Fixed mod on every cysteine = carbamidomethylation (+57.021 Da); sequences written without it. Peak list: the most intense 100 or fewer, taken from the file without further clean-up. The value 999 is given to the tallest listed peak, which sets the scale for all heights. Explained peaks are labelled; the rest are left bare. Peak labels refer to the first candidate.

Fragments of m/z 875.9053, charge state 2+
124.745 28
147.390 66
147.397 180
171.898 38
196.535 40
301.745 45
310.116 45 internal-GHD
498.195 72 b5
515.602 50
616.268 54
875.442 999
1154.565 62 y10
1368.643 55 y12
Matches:
#1 TSGHDVYTCVINAGEK (low)

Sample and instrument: The study's record names Spodoptera frugiperda and Trichoplusia ni. Recorded for this sample: strain: High Five; material: cells; extract: tryptic peptides, high pH reversed-phase prefractionated; method: MaxQuant Andromeda peak list, HCD FTMS. Peptides were generated by digestion with trypsin. Fragment peaks have been charge-reduced to 1+ wherever their charge could be determined.